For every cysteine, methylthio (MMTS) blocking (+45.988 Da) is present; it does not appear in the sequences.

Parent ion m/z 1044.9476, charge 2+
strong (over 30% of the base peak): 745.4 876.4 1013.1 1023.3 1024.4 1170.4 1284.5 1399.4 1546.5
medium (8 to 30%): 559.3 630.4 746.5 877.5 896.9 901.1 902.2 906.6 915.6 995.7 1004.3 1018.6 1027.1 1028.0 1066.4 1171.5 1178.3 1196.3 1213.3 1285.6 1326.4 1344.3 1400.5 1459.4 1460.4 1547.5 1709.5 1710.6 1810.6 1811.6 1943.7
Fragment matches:
ion	m/z
y(5)	559.3
y(6)	630.4
y(7)	745.4
y(8)	876.4
y(9)	1023.3
y(10)	1170.4
y(11)	1284.5
y(12)	1399.4
y(13)	1546.5
y(14)	1709.5
y(15)	1810.6
b(8)	1066.4
b(9)	1213.3
b(10)	1344.3
b(11)	1459.4
y(15)-H2O++	896.9
b(7)-H2O	901.1
b(7)-NH3	902.2
b(9)-NH3	1196.3
b(10)-H2O	1326.4
y(7) M+1	746.5
y(8) M+1	877.5
y(9) M+1	1024.4
y(10) M+1	1171.5
y(11) M+1	1285.6
y(12) M+1	1400.5
b(11) M+1	1460.4
y(13) M+1	1547.5
y(14) M+1	1710.6
Peptide: MM[Oxidation]TYFDNFFMDANNAIK (prob. 0.65); or M[Oxidation]MTYFDNFFMDANNAIK (prob. 0.30)
The peaks do not settle the modification site.
Precursor neutral mass: 2087.881 Da

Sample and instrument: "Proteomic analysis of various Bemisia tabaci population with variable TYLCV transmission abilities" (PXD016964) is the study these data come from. The sample was taken from Bemisia tabaci. Digestion of the proteins employed trypsin. Instrument for these spectra: LTQ Orbitrap Velos. MS2 resolution: low (0.5 m/z tolerance).